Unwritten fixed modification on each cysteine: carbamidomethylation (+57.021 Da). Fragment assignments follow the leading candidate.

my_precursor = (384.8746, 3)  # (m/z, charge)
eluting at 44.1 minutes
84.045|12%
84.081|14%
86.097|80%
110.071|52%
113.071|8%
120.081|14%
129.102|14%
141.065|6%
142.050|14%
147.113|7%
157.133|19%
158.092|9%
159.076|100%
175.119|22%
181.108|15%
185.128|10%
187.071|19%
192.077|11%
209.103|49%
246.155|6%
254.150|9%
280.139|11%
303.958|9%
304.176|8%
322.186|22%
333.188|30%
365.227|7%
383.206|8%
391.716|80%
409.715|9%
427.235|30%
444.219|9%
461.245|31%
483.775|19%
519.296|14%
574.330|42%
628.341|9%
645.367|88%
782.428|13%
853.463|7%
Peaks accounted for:
175.119 → y1
246.155 → y2
333.188 → y3
461.245 → y4
574.330 → y5
645.367 → y6
782.428 → y7
391.716 → y7++
853.463 → y8
427.235 → y8++
483.775 → y9++
519.296 → y10++
187.071 → b2
158.092 → y1-NH3
444.219 → y4-NH3
628.341 → y6-NH3
383.206 → y7-NH3++
159.076 → a2
157.133 → int AL-CO
181.108 → int AH-CO
185.128 → int AL
209.103 → int AH
280.139 → int AHA
322.186 → int LAH
84.045 → Imm-Q-NH3
86.097 → Imm-L/I
110.071 → Imm-H
Best hit: N[+0.9840]ALAHALQSAR
Probability: 99%
Modified residues: deamidation on N1
Calculated monoisotopic mass: 1151.6047 Da
Explained intensity: 86%
Backbone bonds with an ion: 10 of 10
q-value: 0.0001
Measured neutral mass: 1151.602 Da
Order not fixed by the main ion series: none

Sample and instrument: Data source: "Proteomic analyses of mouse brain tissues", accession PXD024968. This one is from Mus musculus. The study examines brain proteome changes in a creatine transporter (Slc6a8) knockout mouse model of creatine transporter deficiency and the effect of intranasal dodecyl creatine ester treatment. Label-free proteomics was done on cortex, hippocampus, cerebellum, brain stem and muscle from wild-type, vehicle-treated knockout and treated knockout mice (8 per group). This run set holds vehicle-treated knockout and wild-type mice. Protein cleavage by trypsin. Fragmentation by HCD; spectra measured on Q Exactive HF.